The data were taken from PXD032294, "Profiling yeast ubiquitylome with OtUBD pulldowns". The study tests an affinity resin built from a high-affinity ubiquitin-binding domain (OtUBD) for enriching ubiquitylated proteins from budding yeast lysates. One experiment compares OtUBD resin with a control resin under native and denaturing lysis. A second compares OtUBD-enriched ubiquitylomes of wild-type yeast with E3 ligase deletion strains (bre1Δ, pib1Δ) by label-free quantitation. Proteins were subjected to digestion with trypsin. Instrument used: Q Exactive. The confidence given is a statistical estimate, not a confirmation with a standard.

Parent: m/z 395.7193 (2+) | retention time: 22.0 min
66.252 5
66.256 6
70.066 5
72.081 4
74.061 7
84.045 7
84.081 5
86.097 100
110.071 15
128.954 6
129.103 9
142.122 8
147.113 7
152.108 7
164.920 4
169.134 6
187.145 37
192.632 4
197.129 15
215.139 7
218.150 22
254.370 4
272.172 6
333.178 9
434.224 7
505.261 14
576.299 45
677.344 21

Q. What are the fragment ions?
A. 86.097 -> L/I immonium | 576.299 -> y6 | 187.145 -> a2 | 218.150 -> y2 | 677.344 -> y7 | 197.129 -> b2-H2O | 505.261 -> y5 | 129.103 -> y1-H2O | 333.178 -> y3 | 215.139 -> b2 | 147.113 -> y1 | 74.061 -> T immonium | 434.224 -> y4 | 84.081 -> K-NH3 immonium

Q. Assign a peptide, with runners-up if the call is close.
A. LTAATN(deam)AK
Confidence: confident, 99%

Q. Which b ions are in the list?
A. b2.

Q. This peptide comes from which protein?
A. Pyruvate decarboxylase isozyme 2 (PDC5, P16467), residues 555 to 562 (other genes whose proteins hold it: 2).

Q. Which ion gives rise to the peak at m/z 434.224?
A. Peak at m/z 434.224, assigned y4: the last 4 residues (TNAK), charge 1+.

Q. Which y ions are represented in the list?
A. y1, y2, y3, y4, y5, y6 and y7.